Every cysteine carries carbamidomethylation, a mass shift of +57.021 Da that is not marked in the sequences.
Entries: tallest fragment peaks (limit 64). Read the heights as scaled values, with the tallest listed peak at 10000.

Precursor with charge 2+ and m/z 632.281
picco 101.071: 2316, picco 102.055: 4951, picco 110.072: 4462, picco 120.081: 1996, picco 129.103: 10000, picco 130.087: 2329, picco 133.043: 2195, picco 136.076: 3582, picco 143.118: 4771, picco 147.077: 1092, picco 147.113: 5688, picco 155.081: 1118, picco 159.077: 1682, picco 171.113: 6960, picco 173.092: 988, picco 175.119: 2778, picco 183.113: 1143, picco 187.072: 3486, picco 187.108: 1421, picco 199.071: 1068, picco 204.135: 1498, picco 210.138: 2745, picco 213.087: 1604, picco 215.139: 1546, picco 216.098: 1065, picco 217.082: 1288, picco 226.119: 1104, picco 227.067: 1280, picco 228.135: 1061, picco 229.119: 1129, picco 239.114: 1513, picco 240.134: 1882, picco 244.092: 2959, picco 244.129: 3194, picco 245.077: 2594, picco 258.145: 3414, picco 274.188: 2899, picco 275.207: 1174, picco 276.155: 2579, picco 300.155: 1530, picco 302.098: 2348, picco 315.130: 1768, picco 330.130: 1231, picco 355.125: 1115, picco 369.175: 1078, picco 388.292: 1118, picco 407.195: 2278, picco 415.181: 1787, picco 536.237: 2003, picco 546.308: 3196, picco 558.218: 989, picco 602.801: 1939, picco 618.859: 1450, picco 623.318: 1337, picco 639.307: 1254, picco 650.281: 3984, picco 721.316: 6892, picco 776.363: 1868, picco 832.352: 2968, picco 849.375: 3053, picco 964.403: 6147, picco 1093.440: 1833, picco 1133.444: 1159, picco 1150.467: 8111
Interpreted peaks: Q immonium (101.071), E immonium (102.055), y1-H2O (129.103), y1-NH3 (130.087), a2 (143.118), y1 (147.113), internal GE-CO (159.077), b2 (171.113), internal GE (187.072), internal DQ-CO (216.098), internal ED-CO (217.082), internal ED-H2O (227.067), internal DQ (244.092), internal ED (245.077), y2-H2O (258.145), y2 (276.155), b3 (300.155), internal GED (302.098), internal DQA (315.130), y3 (407.195), b4 (415.181), y4 (536.237), y5 (650.281), y6 (721.316), y7-NH3 (832.352), y7 (849.375), y8 (964.403), y9 (1093.440), y10-NH3 (1133.444), y10 (1150.467)
Candidate: LGEDQANEMEK
Est. probability: 99%
Mods: none | Chemical formula: C50H82N14O22S | Explained intensity: 63% | Bond coverage: 10 of 10 | Neutral mass: 1262.547 Da | Termini: one end was not made by the enzyme | Order not shown by the fragments: none

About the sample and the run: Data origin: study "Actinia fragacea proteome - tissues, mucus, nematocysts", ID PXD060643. The sample comes from Actinia fragacea. Recorded for this sample: extract: SDT buffer protein extract, trypsin digest. For digestion, trypsin was used. The instrument in this experiment was Q Exactive HF; ions were fragmented by HCD.